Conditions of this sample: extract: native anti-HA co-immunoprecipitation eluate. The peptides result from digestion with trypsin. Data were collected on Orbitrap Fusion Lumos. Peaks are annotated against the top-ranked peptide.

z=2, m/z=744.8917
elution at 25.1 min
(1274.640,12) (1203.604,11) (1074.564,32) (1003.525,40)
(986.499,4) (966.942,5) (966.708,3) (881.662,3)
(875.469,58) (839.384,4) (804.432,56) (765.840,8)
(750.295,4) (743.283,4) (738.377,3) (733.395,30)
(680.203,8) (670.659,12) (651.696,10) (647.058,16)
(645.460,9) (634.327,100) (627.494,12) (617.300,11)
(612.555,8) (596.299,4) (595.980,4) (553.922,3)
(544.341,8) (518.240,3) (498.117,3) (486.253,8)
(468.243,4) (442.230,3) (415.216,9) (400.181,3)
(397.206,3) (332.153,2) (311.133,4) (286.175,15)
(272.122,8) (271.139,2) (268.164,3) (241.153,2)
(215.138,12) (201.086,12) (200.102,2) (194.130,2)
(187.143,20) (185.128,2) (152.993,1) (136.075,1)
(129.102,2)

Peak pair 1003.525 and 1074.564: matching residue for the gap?
gap=71.039; residue=alanine (A); residue mass=71.037

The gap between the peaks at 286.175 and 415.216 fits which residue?
The gap is 129.041, which matches glutamate (E), residue mass 129.043.

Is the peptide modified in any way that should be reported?
No modification to report.

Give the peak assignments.
int(LA) (185.13) | a2 (187.14) | int(AQ) (200.10) | int(AE) (201.09) | b2 (215.14) | b3-H2O (268.16) | int(AQA) (271.14) | int(AEA) (272.12) | b3 (286.18) | b4-H2O (397.21) | int(AEAQ) (400.18) | b4 (415.22) | b5-H2O (468.24) | b5 (486.25) | b6-H2O (596.30) | y6-NH3 (617.30) | y6 (634.33) | y7 (733.40) | b8-H2O (738.38) | y8 (804.43) | y9 (875.47) | y10-NH3 (986.50) | y10 (1003.53) | y11 (1074.56) | y12 (1203.60) | y13 (1274.64)

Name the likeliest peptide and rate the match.
TLAEAQAAVPSGFAR
Match confidence: 99%

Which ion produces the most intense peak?
Ion y6 is the peak at m/z 634.327: the last 6 residues (PSGFAR), charge 1+.